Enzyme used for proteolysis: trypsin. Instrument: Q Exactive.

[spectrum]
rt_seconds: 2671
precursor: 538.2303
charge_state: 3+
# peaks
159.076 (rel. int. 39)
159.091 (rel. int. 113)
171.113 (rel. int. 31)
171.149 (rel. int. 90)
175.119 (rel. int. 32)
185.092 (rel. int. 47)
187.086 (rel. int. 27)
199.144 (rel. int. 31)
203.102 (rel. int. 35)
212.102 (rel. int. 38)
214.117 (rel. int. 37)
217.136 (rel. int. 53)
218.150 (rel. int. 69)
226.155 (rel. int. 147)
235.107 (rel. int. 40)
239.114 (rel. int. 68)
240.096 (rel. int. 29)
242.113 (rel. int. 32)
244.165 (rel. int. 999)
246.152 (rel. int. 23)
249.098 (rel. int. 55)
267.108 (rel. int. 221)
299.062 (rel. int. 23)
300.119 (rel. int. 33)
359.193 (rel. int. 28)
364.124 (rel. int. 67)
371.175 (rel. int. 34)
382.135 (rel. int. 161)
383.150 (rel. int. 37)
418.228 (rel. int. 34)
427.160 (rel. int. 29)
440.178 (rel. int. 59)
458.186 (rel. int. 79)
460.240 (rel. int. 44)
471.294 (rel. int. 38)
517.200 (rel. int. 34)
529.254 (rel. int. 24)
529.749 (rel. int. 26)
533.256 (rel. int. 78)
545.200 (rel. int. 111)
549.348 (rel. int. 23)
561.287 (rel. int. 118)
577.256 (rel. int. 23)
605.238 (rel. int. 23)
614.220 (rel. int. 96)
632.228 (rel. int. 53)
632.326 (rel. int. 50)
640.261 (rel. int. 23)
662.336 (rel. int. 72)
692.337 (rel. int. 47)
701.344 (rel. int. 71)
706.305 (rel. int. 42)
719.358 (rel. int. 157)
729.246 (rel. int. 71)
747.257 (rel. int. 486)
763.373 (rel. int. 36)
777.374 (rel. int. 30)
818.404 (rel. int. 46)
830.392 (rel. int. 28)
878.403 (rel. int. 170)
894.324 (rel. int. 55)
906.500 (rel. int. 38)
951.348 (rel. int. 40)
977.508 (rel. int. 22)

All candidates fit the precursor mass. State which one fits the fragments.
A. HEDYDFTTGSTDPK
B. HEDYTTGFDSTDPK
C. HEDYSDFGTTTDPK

(C)
The b and y ion matches total 6 for A, 6 for B and 13 for C.

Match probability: 0.99
Peaks accounted for:
244.165 → y2
747.257 → b6
267.108 → b2
382.135 → b3
719.358 → y7
226.155 → y2-H2O
561.287 → y5
545.200 → b4
614.220 → b5-H2O
662.336 → y6
701.344 → y7-H2O
729.246 → b6-H2O
239.114 → a2
364.124 → b3-H2O
249.098 → b2-H2O
894.324 → b7
632.228 → b5
185.092 → internal-TT-H2O
460.240 → y4
951.348 → b8
159.076 → internal-GT
203.102 → internal-TT
517.200 → a4
359.193 → y3